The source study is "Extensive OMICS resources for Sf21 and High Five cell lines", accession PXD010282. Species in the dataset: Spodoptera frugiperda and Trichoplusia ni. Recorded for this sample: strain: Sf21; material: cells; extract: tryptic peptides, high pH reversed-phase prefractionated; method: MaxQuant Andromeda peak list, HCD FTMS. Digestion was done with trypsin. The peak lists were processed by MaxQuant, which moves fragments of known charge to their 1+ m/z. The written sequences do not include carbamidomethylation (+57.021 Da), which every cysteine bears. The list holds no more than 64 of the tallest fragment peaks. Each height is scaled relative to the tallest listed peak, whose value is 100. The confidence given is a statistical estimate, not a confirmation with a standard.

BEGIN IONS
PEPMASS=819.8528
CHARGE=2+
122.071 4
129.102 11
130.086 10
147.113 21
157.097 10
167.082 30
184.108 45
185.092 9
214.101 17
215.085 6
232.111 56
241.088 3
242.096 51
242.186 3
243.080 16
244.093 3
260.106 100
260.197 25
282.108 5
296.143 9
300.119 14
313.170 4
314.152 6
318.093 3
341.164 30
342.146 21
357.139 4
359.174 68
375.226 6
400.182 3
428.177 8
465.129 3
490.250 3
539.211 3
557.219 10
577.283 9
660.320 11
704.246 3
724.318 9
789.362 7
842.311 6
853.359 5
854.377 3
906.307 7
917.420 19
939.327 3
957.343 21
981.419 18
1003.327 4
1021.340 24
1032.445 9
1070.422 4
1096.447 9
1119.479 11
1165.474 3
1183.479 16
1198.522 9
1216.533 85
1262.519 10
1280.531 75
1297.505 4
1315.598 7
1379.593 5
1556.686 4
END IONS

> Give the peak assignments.
147.113 = y1 +K; 260.197 = y2 +I; 375.226 = y3 +D; 490.250 = y4 +D; 577.283 = y5 +S; 724.318 = y6 +M[+15.9949]; 853.359 = y7 +E; 981.419 = y9 +GA; 1096.447 = y10 +D; 1183.479 = y11 +S; 1280.531 = y12 +P; 1379.593 = y13 +V; 260.106 = b2 +QM; 359.174 = b3 +V; 129.102 = y1-H2O; 130.086 = y1-NH3; 242.186 = y2-H2O; 660.320 = y6-CH4SO; 789.362 = y7-CH4SO; 917.420 = y9-CH4SO; 1032.445 = y10-CH4SO; 1119.479 = y11-CH4SO; 1165.474 = y11-H2O; 1216.533 = y12-CH4SO; 1262.519 = y12-H2O; 1315.598 = y13-CH4SO; 242.096 = b2-H2O; 243.080 = b2-NH3; 341.164 = b3-H2O; 342.146 = b3-NH3; 232.111 = a2; 157.097 = int(PS-CO); 167.082 = int(PS-H2O); 185.092 = int(PS); 244.093 = int(DGA); 282.108 = int(PSD-H2O); 300.119 = int(PSD); 318.093 = int(SDD); 357.139 = int(PSDG); 428.177 = int(PSDGA); 465.129 = int(M[+15.9949]SDD); 557.219 = int(PSDGAE)

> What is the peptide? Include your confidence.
{"QMVPSDGAEM[+15.9949]SDDIK": "99%"}

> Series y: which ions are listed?
y1, y2, y3, y4, y5, y6, y7, y9, y10, y11, y12 and y13.

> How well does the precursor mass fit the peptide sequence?
Calculated m/z 819.8529 implies an error of -0.1 ppm.